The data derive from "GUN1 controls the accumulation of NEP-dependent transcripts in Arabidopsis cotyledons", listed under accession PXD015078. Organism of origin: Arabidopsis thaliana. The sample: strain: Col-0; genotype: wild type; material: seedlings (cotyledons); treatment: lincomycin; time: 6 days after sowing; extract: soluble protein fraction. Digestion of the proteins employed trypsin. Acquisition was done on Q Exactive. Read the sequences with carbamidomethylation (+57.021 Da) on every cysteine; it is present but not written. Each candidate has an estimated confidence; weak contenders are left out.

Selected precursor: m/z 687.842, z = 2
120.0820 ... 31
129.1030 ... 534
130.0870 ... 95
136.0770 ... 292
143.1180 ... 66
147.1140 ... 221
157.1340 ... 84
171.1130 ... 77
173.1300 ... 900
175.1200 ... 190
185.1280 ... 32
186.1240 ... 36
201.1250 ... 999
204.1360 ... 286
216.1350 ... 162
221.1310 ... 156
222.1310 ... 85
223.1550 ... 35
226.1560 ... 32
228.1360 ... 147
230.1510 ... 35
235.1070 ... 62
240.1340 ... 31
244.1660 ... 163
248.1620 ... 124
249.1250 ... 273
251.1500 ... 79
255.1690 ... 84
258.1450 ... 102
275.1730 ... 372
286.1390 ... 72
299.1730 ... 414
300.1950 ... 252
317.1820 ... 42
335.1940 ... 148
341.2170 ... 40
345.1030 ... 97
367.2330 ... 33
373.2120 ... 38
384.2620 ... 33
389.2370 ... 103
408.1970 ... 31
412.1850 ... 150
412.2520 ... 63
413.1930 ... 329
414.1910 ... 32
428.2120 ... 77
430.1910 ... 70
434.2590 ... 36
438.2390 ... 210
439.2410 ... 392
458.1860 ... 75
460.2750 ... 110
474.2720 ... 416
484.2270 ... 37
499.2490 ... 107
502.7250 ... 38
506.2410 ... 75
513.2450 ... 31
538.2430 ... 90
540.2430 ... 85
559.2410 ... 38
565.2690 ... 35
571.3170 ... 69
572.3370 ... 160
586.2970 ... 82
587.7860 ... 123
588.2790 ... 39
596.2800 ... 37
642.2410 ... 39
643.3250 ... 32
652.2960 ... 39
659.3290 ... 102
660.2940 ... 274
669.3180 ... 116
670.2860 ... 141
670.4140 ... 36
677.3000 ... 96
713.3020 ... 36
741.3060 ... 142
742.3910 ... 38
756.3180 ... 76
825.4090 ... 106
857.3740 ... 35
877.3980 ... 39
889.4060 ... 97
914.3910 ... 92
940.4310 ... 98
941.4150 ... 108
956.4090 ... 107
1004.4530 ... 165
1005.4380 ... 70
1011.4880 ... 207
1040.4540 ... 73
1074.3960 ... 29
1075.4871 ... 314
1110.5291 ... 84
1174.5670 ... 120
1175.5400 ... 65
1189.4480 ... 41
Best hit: SLVADM[Oxidation]GNHVSKT (99%)
Modified residues: oxidation on M6; Elemental formula: C56H95N17O21S; Monoisotopic mass: 1373.6609 Da; Intensity explained: 30%; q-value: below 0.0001; Neutral mass: 1373.669 Da; Residues the ladder does not order: S1-L2, G7-N8, K12-T13
Explained peaks: 173.1300: a2+ | 201.1250: b2+ | 230.1510: y2-H2O+ | 248.1620: y2+ | 286.1390: VAD internal | 300.1950: b3+ | 317.1820: y3-H2O+ | 335.1940: y3+ | 434.2590: y4+ | 502.7250: y9++ | 538.2430: y10++ | 571.3170: y5+ | 587.7860: y11++ | 742.3910: y7+ | 889.4060: y8+ | 941.4150: b9+ | 1004.4530: y9+ | 1011.4880: y10-CH4SO+ | 1075.4871: y10+ | 1174.5670: y11+